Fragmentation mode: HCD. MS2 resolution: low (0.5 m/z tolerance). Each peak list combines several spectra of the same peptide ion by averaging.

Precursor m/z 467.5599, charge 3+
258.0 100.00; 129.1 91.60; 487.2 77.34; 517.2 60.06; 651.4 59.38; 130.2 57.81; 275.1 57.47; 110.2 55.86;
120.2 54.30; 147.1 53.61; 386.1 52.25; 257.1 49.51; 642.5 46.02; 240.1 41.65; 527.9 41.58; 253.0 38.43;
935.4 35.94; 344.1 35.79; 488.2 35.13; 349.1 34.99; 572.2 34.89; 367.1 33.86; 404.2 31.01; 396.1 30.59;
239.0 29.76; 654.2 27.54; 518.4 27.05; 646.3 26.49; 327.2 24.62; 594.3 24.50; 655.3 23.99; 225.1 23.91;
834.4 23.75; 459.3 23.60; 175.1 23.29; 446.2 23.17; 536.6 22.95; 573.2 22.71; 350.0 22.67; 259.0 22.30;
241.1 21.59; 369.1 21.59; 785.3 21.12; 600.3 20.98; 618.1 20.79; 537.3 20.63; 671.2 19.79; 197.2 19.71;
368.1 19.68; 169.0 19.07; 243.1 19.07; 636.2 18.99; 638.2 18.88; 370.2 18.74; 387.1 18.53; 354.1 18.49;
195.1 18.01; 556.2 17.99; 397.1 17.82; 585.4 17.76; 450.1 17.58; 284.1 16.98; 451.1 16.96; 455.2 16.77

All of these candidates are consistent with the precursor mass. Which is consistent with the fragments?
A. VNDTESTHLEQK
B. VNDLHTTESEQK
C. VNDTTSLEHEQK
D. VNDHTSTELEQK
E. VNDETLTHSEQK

D = VNDHTSTELEQK. Match counts for b and y ions: 10 for A, 7 for B, 7 for C, 14 for D and 7 for E.

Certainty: 99%
Fragment ions: 110.2 is immonium H, 147.1 is y1+, 257.1 is y2-H2O+, 275.1 is y2+, 284.1 is b5++, 369.1 is b7-H2O++, 404.2 is y3+, 517.2 is y4+, 518.4 is y4+ M+1, 536.6 is y9++, 585.4 is y10-H2O++, 594.3 is y10++, 636.2 is b6-H2O+, 646.3 is y5+, 651.4 is y11++, 654.2 is b6+, 834.4 is y7+, 935.4 is y8+